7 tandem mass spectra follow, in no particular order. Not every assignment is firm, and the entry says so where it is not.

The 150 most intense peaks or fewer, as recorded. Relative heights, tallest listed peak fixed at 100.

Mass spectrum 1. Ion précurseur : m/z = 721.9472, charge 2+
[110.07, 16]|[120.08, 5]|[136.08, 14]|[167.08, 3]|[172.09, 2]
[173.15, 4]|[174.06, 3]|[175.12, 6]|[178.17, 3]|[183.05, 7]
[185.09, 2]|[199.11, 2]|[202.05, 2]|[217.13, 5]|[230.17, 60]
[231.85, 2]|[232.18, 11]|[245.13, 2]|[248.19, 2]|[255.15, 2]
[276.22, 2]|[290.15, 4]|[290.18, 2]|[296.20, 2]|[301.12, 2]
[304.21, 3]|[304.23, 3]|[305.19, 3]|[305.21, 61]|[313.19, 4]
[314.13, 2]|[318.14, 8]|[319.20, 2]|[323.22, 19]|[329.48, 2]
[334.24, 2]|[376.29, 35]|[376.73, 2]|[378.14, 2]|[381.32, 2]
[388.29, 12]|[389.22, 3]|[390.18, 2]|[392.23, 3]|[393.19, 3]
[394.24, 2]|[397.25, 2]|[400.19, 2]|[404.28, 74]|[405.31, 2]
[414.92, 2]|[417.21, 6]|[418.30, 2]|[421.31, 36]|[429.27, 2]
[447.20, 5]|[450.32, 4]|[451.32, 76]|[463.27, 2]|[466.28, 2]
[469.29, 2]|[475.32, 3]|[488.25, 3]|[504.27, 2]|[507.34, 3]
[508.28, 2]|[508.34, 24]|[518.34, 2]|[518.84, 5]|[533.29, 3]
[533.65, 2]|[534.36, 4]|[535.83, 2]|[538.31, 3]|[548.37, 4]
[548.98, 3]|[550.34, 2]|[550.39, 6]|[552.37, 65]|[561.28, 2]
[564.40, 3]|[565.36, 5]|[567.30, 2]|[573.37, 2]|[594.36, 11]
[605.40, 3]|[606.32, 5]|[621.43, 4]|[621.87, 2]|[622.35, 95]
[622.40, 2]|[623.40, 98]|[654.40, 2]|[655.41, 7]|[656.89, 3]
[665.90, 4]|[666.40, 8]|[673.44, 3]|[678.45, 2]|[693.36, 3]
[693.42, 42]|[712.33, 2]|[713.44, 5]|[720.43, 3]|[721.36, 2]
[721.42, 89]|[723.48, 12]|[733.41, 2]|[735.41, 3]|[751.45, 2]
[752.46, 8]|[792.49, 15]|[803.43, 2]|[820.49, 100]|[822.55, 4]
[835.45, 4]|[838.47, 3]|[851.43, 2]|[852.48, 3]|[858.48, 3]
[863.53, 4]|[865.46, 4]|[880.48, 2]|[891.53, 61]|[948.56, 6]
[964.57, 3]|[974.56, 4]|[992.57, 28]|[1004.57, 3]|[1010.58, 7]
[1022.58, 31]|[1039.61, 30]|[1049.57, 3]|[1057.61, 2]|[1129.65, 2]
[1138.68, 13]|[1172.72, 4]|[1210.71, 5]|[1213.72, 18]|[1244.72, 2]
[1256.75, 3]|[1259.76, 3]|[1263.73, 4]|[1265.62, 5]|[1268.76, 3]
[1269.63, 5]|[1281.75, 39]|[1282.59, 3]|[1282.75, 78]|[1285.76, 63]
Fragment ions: [(451.32, "y1 +K[+304.2071]"), (552.37, "y2 +T"), (623.40, "y3 +A"), (1039.61, "y6 +W[+31.9898]VV"), (404.28, "b1 +[+304.2071]-V"), (622.35, "b2 +W[+31.9898]"), (820.49, "b4 +VV"), (891.53, "b5 +A"), (992.57, "b6 +T"), (534.36, "y2-H2O"), (605.40, "y3-H2O"), (1022.58, "y6-NH3"), (974.56, "b6-H2O"), (376.29, "a1"), (594.36, "a2"), (693.42, "a3"), (792.49, "a4"), (863.53, "a5"), (964.57, "a6"), (290.15, "W[+31.9898]V-CO internal"), (318.14, "W[+31.9898]V internal"), (417.21, "W[+31.9898]VV internal"), (488.25, "W[+31.9898]VVA internal"), (305.21, "cleaved tag")]
Top hit: [+304.2071]-VW[+31.9898]VVATK[+304.2071]
Certainty: 90%
Calculated monoisotopic mass: 1441.8790 Da

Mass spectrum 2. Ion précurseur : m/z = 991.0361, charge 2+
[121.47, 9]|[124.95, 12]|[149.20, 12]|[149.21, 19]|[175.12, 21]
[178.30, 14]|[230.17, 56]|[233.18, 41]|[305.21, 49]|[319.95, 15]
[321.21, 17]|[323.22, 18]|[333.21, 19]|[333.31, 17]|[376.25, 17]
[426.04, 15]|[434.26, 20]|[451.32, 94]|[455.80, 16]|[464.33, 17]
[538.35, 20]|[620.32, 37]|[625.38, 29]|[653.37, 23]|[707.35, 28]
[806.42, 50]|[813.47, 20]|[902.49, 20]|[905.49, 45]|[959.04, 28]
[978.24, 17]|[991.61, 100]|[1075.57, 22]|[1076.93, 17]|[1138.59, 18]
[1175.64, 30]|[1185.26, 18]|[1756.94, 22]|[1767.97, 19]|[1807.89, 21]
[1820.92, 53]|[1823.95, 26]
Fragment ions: [(451.32, "y1 +K[+304.2071]"), (538.35, "y2 +S"), (625.38, "y3 +S"), (1075.57, "y6 +YTW"), (376.25, "b1 +[+304.2071]-A"), (620.32, "b3 +ED"), (707.35, "b4 +S"), (806.42, "b5 +V"), (905.49, "b6 +V"), (305.21, "cleaved tag")]
Top hit: [+304.2071]-AEDSVVYTWSSK[+304.2071] as its M+1 isotope
Certainty: 99%
Calculated monoisotopic mass: 1979.0497 Da

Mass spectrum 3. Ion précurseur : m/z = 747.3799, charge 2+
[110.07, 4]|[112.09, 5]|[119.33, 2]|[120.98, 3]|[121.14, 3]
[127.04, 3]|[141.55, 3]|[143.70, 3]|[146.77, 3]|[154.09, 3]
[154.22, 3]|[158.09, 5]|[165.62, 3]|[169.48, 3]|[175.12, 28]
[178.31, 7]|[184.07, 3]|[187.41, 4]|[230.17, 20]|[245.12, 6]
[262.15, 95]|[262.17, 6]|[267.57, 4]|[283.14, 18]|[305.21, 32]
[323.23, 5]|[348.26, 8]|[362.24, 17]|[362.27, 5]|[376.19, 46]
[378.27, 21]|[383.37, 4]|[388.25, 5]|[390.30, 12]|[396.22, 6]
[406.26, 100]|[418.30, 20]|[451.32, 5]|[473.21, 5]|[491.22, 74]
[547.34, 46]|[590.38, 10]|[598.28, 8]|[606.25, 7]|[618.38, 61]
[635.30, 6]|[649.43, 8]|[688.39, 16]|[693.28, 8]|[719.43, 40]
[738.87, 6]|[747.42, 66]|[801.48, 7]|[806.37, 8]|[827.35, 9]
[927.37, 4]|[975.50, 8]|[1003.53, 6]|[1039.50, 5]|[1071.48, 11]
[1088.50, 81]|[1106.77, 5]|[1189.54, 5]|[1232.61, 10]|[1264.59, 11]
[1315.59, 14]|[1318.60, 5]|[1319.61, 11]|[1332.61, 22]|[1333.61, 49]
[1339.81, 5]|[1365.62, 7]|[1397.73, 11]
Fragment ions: [(175.12, "y1 +R"), (262.15, "y2 +S"), (376.19, "y3 +N"), (491.22, "y4 +N[+0.9840]"), (606.25, "y5 +D"), (693.28, "y6 +S"), (806.37, "y7 +L"), (1088.50, "y10 +PGQ"), (406.26, "b1 +[+304.2071]-T"), (688.39, "b4 +PGQ"), (801.48, "b5 +L"), (1003.53, "b7 +SD"), (1232.61, "b9 +N[+0.9840]N"), (158.09, "y1-NH3"), (245.12, "y2-NH3"), (473.21, "y4-H2O"), (1071.48, "y10-NH3"), (378.27, "a1"), (738.87, "p-NH3++"), (283.14, "PGQ internal"), (396.22, "PGQL internal"), (598.28, "PGQLSD internal"), (112.09, "imm(R-NH3)"), (305.21, "cleaved tag")]
Top hit: [+304.2071]-TPGQLSDN[+0.9840]NSR
Certainty: 55%
Lower-ranked matches: [+304.2071]-TPGQLSDNN[+0.9840]SR - 45%
The peaks do not settle the modification site.

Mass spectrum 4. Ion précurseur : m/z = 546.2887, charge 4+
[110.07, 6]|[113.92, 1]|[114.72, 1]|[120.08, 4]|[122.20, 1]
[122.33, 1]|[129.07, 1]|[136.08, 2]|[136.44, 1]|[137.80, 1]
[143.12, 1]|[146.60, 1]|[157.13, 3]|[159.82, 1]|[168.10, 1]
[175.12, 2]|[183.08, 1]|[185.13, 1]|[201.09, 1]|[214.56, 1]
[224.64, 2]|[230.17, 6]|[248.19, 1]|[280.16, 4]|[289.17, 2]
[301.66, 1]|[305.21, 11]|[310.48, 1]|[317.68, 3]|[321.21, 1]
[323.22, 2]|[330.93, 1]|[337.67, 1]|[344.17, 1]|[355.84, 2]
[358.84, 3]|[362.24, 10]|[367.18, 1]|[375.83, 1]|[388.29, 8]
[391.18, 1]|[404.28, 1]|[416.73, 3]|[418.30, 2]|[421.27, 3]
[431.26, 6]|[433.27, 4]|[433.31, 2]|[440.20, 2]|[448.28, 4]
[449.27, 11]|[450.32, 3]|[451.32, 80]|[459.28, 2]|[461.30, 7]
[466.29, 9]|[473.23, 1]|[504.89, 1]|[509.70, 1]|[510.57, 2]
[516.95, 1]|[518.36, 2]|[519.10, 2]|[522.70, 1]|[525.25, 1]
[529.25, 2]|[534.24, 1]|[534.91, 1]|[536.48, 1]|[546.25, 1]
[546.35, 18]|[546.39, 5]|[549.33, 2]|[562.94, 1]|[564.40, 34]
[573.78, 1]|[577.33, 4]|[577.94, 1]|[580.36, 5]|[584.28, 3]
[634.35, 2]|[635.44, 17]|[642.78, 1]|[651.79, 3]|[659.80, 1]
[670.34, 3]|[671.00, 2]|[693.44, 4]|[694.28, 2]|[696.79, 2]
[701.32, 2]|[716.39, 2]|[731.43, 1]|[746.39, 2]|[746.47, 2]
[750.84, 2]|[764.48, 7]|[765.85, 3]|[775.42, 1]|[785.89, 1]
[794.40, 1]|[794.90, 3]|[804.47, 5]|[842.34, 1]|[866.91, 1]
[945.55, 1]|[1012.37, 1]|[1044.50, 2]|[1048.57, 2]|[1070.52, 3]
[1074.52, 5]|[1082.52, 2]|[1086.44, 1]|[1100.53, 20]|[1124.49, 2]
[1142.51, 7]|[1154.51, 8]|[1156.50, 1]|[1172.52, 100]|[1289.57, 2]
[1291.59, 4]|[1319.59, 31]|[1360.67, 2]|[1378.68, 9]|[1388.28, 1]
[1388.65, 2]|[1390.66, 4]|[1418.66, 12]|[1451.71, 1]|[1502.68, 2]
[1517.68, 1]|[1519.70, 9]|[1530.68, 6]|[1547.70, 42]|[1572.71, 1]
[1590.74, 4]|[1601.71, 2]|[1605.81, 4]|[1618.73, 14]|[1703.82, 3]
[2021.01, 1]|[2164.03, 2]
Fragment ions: [(451.32, "y1 +K[+304.2071]"), (564.40, "y2 +L"), (635.44, "y3 +A"), (764.48, "y4 +E"), (1378.68, "y9"), (746.39, "y10++ +L"), (1605.81, "y12 +GG"), (362.24, "b1 +[+304.2071]-G"), (449.27, "b2 +S"), (577.33, "b3 +Q"), (634.35, "b4 +G"), (1172.52, "b9"), (1319.59, "b10 +F"), (1418.66, "b11 +V"), (1547.70, "b12 +E"), (1618.73, "b13 +A"), (433.31, "y1-H2O"), (546.39, "y2-H2O"), (746.47, "y4-H2O"), (573.78, "y7-NH3++"), (1360.67, "y9-H2O"), (794.40, "y12-H2O++"), (431.26, "b2-H2O"), (1154.51, "b9-H2O"), (1530.68, "b12-NH3"), (1601.71, "b13-NH3"), (421.27, "a2"), (549.33, "a3"), (1291.59, "a10"), (1390.66, "a11"), (1519.70, "a12"), (1590.74, "a13"), (157.13, "AL-CO internal"), (183.08, "EA-H2O internal"), (185.13, "AL internal"), (201.09, "EA internal"), (120.08, "imm(F)"), (305.21, "cleaved tag")]
Top hit: [+304.2071]-GSQGGLSQDFVEALK[+304.2071] with a calcium ion in place of two protons (+37.947 Da); the site is not settled
Certainty: 90%

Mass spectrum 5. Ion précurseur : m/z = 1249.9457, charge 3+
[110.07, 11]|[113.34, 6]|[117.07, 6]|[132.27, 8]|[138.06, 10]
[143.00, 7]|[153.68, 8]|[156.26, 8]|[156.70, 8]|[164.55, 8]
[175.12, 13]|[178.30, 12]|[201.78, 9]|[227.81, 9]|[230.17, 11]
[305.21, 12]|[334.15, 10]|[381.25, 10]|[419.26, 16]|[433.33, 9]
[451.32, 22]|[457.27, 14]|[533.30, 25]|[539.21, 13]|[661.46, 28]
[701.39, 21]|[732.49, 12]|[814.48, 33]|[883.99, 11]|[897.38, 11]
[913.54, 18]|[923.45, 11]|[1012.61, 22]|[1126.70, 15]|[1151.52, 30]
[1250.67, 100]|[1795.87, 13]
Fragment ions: [(175.12, "y1 +R"), (539.21, "y4 +SC[+45.9877]Q"), (1151.52, "y11"), (419.26, "b1 +[+304.2071]-N"), (533.30, "b2 +N"), (701.39, "b4 +PA"), (814.48, "b5 +I"), (913.54, "b6 +V"), (1012.61, "b7 +V"), (381.25, "PAIV internal"), (110.07, "imm(H)"), (305.21, "cleaved tag")]
Top hit: [+304.2071]-NNPAIVVIGNNGQINYDHQNDGATQALASC[+45.9877]QR as its M+2 isotope
Certainty: 85%

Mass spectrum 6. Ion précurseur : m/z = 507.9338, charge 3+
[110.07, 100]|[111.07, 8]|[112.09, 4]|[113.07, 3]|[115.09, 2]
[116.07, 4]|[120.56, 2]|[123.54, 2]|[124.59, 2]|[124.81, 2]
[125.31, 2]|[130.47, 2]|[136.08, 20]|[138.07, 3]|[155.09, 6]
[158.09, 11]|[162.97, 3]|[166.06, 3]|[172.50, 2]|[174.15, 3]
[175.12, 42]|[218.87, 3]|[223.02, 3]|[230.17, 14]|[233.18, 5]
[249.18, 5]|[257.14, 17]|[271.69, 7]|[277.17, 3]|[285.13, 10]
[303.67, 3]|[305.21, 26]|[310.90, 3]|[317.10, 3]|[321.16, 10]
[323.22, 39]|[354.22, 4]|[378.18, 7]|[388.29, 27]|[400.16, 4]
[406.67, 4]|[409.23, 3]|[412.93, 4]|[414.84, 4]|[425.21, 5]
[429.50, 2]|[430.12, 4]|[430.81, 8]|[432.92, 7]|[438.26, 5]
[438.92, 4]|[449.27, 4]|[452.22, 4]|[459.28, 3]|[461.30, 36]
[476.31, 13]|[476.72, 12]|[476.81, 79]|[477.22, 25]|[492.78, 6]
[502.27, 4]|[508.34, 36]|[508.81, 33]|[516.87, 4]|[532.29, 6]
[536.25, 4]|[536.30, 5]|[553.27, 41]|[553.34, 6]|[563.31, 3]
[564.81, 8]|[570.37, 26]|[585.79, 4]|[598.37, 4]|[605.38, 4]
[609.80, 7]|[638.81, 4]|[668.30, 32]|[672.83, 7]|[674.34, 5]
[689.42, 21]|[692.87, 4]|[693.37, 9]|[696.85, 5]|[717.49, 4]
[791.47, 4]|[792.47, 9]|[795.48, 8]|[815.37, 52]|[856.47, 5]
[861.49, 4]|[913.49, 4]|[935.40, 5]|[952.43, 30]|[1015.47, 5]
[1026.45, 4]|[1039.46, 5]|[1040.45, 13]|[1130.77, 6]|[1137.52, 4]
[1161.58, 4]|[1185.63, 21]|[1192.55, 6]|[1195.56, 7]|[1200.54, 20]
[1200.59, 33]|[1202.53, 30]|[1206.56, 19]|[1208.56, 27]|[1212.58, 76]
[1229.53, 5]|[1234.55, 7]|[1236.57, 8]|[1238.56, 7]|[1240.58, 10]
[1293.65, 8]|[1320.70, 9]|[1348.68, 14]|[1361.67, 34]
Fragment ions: [(175.12, "y1 +R"), (425.21, "y3 +SY"), (553.27, "y4 +Q"), (668.30, "y5 +D"), (815.37, "y6 +F"), (952.43, "y7 +H"), (476.72, "y7++"), (692.87, "y8++ +K[+304.2071]"), (570.37, "b2 +HK[+304.2071]"), (354.22, "b3++ +H"), (674.34, "b8++"), (158.09, "y1-NH3"), (321.16, "y2-NH3"), (935.40, "y7-NH3"), (553.34, "b2-NH3"), (277.17, "b2-NH3++"), (689.42, "b3-H2O"), (400.16, "HFD internal"), (110.07, "imm(H)"), (112.09, "imm(R-NH3)"), (136.08, "imm(Y)"), (305.21, "cleaved tag"), (111.07, "imm(H) 13C")]
Top hit: HK[+304.2071]HFDQSYR
Certainty: 99%
Calculated monoisotopic mass: 1520.7809 Da

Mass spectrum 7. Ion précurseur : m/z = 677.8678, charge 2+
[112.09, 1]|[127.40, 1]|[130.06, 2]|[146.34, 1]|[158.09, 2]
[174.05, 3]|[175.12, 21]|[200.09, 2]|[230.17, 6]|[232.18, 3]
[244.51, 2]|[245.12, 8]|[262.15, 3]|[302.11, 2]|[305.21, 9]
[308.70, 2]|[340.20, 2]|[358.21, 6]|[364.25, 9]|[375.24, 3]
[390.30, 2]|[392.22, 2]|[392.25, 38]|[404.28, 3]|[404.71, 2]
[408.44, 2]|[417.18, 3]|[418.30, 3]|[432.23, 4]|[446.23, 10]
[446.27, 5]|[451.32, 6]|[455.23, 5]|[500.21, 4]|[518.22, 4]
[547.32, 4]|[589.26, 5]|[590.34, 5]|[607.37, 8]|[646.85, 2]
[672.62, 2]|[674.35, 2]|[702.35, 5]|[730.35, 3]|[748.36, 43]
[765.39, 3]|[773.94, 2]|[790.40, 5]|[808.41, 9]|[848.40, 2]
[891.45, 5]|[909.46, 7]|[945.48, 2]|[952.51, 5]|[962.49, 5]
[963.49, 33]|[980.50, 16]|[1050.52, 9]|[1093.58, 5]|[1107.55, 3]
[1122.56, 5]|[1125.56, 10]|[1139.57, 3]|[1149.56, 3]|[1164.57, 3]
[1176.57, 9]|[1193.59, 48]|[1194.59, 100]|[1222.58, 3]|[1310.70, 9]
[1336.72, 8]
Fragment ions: [(175.12, "y1 +R"), (262.15, "y2 +S"), (375.24, "y3 +L"), (446.27, "y4 +A"), (547.32, "y5 +T"), (765.39, "y6 +W[+31.9898]"), (963.49, "y8 +PT"), (392.25, "b1 +[+304.2071]-S"), (590.34, "b3 +PT"), (808.41, "b4 +W[+31.9898]"), (909.46, "b5 +T"), (980.50, "b6 +A"), (1093.58, "b7 +L"), (158.09, "y1-NH3"), (245.12, "y2-NH3"), (358.21, "y3-NH3"), (748.36, "y6-NH3"), (945.48, "y8-H2O"), (790.40, "b4-H2O"), (891.45, "b5-H2O"), (962.49, "b6-H2O"), (364.25, "a1"), (417.18, "PTW[+31.9898] internal"), (518.22, "PTW[+31.9898]T internal"), (589.26, "PTW[+31.9898]TA internal"), (702.35, "PTW[+31.9898]TAL internal"), (112.09, "imm(R-NH3)"), (305.21, "cleaved tag")]
Top hit: [+304.2071]-SPTW[+31.9898]TALSR
Certainty: 90%
Calculated monoisotopic mass: 1353.7213 Da

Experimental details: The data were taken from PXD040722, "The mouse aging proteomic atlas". The sample is from Mus musculus. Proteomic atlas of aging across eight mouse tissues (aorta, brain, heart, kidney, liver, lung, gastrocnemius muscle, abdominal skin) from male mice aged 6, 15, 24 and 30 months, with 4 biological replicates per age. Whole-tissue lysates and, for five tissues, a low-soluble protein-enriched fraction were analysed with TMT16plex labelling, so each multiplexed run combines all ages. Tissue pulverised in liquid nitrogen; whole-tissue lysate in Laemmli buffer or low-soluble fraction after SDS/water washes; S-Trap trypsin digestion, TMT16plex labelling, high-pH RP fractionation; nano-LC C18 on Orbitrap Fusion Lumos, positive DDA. The protease used was trypsin. Acquisition instrument: Orbitrap Fusion Lumos.